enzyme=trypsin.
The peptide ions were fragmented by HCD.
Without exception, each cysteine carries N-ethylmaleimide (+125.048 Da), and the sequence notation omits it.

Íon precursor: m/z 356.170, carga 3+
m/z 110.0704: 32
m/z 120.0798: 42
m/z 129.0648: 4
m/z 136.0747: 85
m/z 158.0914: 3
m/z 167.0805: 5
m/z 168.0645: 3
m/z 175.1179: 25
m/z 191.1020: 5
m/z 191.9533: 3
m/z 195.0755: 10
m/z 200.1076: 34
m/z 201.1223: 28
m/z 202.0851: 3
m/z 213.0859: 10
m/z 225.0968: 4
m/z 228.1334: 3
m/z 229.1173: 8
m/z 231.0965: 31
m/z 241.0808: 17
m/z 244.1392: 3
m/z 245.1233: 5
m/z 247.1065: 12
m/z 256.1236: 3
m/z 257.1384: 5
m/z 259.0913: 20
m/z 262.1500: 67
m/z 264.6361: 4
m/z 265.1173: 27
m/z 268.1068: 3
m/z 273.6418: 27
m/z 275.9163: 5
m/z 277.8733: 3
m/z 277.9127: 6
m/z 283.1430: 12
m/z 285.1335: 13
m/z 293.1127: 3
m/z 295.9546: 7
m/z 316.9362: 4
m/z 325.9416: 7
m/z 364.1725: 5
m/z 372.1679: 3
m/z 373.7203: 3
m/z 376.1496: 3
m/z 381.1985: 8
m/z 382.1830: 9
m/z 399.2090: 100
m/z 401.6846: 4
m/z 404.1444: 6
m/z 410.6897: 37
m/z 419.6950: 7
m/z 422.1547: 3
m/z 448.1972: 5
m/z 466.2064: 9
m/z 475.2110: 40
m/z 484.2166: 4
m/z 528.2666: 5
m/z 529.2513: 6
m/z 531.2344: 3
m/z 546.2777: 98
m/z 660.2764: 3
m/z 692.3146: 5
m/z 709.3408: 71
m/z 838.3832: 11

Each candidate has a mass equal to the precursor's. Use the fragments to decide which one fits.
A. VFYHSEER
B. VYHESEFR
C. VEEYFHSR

Choose C, VEEYFHSR.

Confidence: very strong, 99%
Marked peaks:
399.21: y3
546.28: y4
136.07: Imm-Y
709.34: y5
262.15: y2
120.08: Imm-F
475.21: y7-H2O^2
410.69: y6-H2O^2
200.11: y3^2
110.07: Imm-H
231.10: internal EE-CO
201.12: a2
273.64: y4^2
265.12: internal EY-CO
175.12: y1
259.09: internal EE
241.08: internal EE-H2O
285.13: internal FH
838.38: y6
382.18: y3-NH3
381.20: y3-H2O
229.12: b2
419.70: y6^2
529.25: y4-NH3
404.14: internal EEY-H2O
245.12: y2-NH3
448.20: internal YFH
692.31: y5-NH3
257.14: internal FH-CO
528.27: y4-H2O
191.10: y3-H2O^2
225.10: internal HS
264.64: y4-H2O^2
484.22: y7^2
293.11: internal EY
372.17: internal FHS
244.14: y2-H2O
422.15: internal EEY
158.09: y1-NH3